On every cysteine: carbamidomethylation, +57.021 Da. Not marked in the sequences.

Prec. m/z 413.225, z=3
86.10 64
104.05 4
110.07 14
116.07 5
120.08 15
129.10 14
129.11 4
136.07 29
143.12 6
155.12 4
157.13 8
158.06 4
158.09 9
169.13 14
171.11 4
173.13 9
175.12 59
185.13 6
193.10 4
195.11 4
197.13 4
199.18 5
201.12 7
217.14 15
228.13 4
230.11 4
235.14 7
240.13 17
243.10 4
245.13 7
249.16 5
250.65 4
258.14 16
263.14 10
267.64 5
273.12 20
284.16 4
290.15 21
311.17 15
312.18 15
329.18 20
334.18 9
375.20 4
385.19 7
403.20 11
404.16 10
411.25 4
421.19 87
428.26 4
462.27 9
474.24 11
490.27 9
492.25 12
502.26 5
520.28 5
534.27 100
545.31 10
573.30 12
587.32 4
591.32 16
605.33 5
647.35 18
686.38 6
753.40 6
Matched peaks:
y1+ +R	175.12
y2+ +D	290.15
y3+ +M	421.19
y4+ +L	534.27
y4++	267.64
y5+ +I	647.35
b2+ +EK	258.14
b4+ +YV	520.28
b5+ +A	591.32
y1-NH3+	158.09
y2-NH3+	273.12
y3-NH3+	404.16
b2-H2O+	240.13
b3-H2O+	403.20
b4-H2O+	502.26
b5-H2O+	573.30
b6-H2O+	686.38
internal VA-CO	143.12
internal AI-CO	157.13
internal VA	171.11
internal AI	185.13
internal LM-CO	217.14
internal YV-CO	235.14
internal LM	245.13
internal YV	263.14
internal YVA	334.18
internal KYVA	462.27
L/I immonium	86.10
M immonium	104.05
Y immonium	136.07
Peptide call: EKYVAILMDR - near certain, 99%
Elemental formula: C55H92N14O16S
Theoretical neutral mass: 1236.6536 Da
Share of listed intensity explained: 70%
Backbone bonds with an ion: 7 of 9
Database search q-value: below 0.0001
Protein match: Succinate--CoA ligase [ADP-forming] subunit beta, mitochondrial (TGME49_309752, A0A125YHZ4)
Residues: 195-204
Taxon: Toxoplasma gondii

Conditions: Species of origin: Toxoplasma gondii ME49. Conditions of this sample: strain: ME49; extract: in-gel tryptic digest. Digestion: trypsin. MS instrument: Orbitrap Eclipse.